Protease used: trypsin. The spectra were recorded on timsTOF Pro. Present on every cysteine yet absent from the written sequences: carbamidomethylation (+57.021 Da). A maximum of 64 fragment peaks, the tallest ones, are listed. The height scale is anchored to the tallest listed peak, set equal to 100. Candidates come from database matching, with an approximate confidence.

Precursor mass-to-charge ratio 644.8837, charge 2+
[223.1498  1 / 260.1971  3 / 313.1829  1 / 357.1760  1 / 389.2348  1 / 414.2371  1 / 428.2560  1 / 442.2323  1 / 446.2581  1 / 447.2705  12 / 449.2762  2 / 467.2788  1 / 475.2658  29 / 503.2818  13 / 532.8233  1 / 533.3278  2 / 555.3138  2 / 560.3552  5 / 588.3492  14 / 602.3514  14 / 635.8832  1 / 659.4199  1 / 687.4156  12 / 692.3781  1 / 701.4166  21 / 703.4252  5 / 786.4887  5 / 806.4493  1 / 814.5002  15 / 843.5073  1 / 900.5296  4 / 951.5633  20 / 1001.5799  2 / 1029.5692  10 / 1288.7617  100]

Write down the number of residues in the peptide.
Number of residues: 12.

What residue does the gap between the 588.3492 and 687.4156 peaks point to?
That is a gap of 99.0664, so it matches valine (V) (residue mass 99.0684).

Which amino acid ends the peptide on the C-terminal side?
Lysine (K).

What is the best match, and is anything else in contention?
1) [-17.0265]-QLLHIVVGGELK	secure, 99%

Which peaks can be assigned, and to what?
260.20 y2
357.18 internal GGEL
389.23 y3
428.26 y4-H2O
446.26 y4
447.27 a4
467.28 y9-H2O^2
475.27 b4
503.28 y5
532.82 y10^2
560.36 a5
588.35 b5
602.35 y6
635.88 prec-H2O^2
659.42 a6
687.42 b6
701.42 y7
786.49 b7
814.50 y8
843.51 b8
900.53 b9
951.56 y9
1001.58 a10
1029.57 b10
1288.76 prec

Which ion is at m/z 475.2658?
The peak at m/z 475.2658 belongs to b4, i.e. the first 4 residues (QLLH), charge 1+.